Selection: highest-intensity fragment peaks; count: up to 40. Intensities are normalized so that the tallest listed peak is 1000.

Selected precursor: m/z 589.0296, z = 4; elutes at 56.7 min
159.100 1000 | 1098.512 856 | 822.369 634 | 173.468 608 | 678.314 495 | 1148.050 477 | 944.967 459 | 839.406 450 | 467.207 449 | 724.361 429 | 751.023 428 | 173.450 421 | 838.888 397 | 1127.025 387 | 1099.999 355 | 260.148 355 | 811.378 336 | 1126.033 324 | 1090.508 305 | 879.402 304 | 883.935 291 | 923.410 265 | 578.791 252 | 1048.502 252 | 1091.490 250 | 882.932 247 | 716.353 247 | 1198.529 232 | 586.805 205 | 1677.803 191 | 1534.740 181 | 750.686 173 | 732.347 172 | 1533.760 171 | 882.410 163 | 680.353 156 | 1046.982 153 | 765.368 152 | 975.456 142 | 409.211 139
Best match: SASGSDRGSTTSSDLIDQEAGRR, 90%
Formula: C90H153N33O41 | Precursor error: -0.4 ppm | Intensity explained: 38% | Bond coverage: 6 of 22 | Protein match: Synaptotagmin-like protein 5 (Sytl5, Q80T23) | Taxon: Mus musculus
Peaks accounted for: 159.100 -> z(1) | 578.791 -> z(10)^2 | 678.314 -> c(7) | 716.353 -> z(13)^2 | 750.686 -> z(22)^3 | 751.023 -> z(22)^3 13C | 822.369 -> c(9) | 838.888 -> z(16)^2 | 923.410 -> c(10) | 1098.512 -> c(22)^2 | 1198.529 -> c(13) | 1677.803 -> z(16)+H

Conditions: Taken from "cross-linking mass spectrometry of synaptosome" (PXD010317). The sample originates from Mus musculus. Recorded for this sample: run type: fraction series; strain: C57BL/6; material: hippocampus; extract: synaptosome fraction; treatment: DSSO cross-linking; fraction: SCX fraction 17. Proteolysis was carried out with trypsin. Run on LTQ Orbitrap Elite, fragmented with ETD.